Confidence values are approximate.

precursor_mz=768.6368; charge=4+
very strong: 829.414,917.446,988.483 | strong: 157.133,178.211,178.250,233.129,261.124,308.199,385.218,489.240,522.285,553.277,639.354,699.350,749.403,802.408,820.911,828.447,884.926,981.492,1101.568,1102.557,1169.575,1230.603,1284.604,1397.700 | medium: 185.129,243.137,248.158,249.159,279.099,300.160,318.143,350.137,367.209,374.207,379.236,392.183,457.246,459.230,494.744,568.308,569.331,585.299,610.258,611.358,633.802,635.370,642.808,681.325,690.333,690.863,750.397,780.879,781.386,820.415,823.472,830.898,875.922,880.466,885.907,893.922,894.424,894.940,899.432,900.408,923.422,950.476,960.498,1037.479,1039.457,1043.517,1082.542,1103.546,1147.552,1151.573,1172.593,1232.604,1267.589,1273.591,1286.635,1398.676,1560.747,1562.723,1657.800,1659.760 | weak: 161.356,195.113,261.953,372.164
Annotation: {"y2 +TK": 248.158, "y3 +H": 385.218, "y4 +H": 522.285, "y5 +I": 635.370, "y6 +N": 749.403, "y8 +TM": 981.492, "y9 +T": 1082.542, "y10 +S": 1169.575, "y10^2+": 585.299, "y11 +D": 1284.604, "y11^2+": 642.808, "y12 +I": 1397.700, "y12^2+": 699.350, "y13 +Y": 1560.747, "y13^2+": 780.879, "y14 +P": 1657.800, "y14^2+": 829.414, "y14^3+": 553.277, "y15^2+ +E": 893.922, "y16^2+ +L": 950.476, "y18^2+ +DA": 1043.517, "b2 +AL": 185.129, "b4 +PP": 379.236, "b8": 823.472, "b10 +YD": 1101.568, "b11 +A": 1172.593, "y3-H2O": 367.209, "y10-H2O": 1151.573, "y11-NH3": 1267.589, "y11-H2O^2+": 633.802, "y12-H2O^2+": 690.333, "y15-H2O^2+": 884.926, "a2": 157.133, "internal PP": 195.113, "internal PY-CO": 233.129, "internal LE": 243.137, "internal PY": 261.124, "internal YD": 279.099, "internal LPP": 308.199, "internal AYD": 350.137, "internal LPY": 374.207, "internal YID": 392.183, "internal PPLPYA": 639.354, "y13^2+ 13C": 781.386, "y15^2+ 13C": 894.424}
Peptide: ALPPLPYAYDALEPYIDSTTMNIHHTK (99%)
Modifications: none
Formula: C141H211N33O42S
Calculated mass: 3070.5110 Da
Intensity explained: 58%
Backbone bonds with an ion: 19 of 26
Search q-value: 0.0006
Neutral mass: 3070.518 Da
Peptide ends: one end was not made by the enzyme
Order taken from the database: A1-L2, L5-A8, T20-M21, T26-K27

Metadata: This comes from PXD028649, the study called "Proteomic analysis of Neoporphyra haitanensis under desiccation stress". The origin of the sample is Pyropia haitanensis. The study asks how the intertidal red alga Neoporphyra haitanensis responds at the protein level to desiccation and rehydration cycling. Thalli were air-dried to set relative water contents and then rehydrated. These runs compare fully hydrated thalli with thalli dried to 5% relative water content, using label-free proteomics. Conditions of this sample: material: thalli; treatment: desiccation to 5% relative water content. The digestion used trypsin. How were the spectra acquired? On Orbitrap Fusion Lumos, using HCD.